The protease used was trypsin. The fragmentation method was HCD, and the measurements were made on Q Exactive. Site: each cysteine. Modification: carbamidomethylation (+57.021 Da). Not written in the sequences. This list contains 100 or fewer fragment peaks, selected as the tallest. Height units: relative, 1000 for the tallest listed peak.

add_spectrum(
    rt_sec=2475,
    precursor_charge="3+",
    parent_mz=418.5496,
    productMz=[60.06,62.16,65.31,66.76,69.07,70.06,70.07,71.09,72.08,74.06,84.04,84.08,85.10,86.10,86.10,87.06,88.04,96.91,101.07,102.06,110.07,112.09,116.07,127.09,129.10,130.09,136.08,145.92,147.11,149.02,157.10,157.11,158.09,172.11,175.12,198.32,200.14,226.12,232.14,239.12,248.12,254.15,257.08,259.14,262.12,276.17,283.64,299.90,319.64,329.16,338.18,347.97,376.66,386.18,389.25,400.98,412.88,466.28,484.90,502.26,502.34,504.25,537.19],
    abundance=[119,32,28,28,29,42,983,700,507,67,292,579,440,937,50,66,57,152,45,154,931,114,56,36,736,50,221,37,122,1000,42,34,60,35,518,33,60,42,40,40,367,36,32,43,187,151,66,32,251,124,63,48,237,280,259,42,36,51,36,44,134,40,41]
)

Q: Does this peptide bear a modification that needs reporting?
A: No, there is none to report.

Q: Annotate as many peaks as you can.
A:
74.06,imm(T)
86.10,imm(L/I)
87.06,imm(N)
88.04,imm(D)
110.07,imm(H)
112.09,imm(R-NH3)
157.11,y1-H2O
158.09,y1-NH3
175.12,y1
259.14,y2-NH3
262.12,b5++
276.17,y2
319.64,b6++
329.16,b3
376.66,b7++
386.18,b4
389.25,y3
412.88,precursor-NH3+++
502.34,y4

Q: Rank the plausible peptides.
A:
1. RGDGHDNILTR, probability 0.99

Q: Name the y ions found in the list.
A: y1, y2, y3 and y4.

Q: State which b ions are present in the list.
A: b3, b4, b5, b6 and b7.

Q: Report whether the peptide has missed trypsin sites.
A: After R1; 1 in total.